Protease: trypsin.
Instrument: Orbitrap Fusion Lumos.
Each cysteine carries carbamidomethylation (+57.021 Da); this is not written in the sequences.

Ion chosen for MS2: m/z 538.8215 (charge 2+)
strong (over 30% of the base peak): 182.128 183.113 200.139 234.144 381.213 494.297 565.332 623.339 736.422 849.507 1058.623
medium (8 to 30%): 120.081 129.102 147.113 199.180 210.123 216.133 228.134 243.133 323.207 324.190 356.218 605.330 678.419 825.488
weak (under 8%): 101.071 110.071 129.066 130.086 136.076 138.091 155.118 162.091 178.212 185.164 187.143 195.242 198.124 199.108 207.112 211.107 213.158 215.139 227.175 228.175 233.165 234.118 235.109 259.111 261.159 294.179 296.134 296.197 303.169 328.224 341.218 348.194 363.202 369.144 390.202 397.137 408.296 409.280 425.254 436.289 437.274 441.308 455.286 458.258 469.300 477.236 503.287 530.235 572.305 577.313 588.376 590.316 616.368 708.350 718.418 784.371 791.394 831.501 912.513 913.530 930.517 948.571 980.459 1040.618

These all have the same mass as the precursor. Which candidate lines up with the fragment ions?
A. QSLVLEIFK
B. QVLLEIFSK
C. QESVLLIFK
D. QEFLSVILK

Best fit: B
b and y ions matched to peaks: 4 for A, 11 for B, 4 for C and 3 for D.

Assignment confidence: confident
What each peak is: 101.071 -> a1 | 120.081 -> imm(F) | 129.102 -> y1-H2O | 130.086 -> y1-NH3 | 147.113 -> y1 | 185.164 -> internal VL-CO | 199.180 -> internal LL-CO | 200.139 -> a2 | 207.112 -> internal FS-CO | 210.123 -> b2-H2O | 211.107 -> b2-NH3 | 213.158 -> internal VL | 215.139 -> internal LE-CO | 216.133 -> y2-H2O | 227.175 -> internal LL | 228.134 -> b2 | 233.165 -> internal IF-CO | 234.144 -> y2 | 235.109 -> internal FS | 243.133 -> internal LE | 261.159 -> internal IF | 303.169 -> y5-H2O++ | 323.207 -> b3-H2O | 324.190 -> b3-NH3 | 341.218 -> b3 | 348.194 -> internal IFS | 356.218 -> internal LLE | 363.202 -> y3-H2O | 381.213 -> y3 | 390.202 -> internal EIF | 425.254 -> y7++ | 436.289 -> b4-H2O | 437.274 -> b4-NH3 | 455.286 -> internal VLLE | 469.300 -> internal LLEI | 477.236 -> internal EIFS | 494.297 -> y4 | 503.287 -> internal LEIF | 565.332 -> b5-H2O | 605.330 -> y5-H2O | 623.339 -> y5 | 678.419 -> b6-H2O | 718.418 -> y6-H2O | 736.422 -> y6 | 825.488 -> b7-H2O | 831.501 -> y7-H2O | 849.507 -> y7 | 912.513 -> b8-H2O | 948.571 -> y8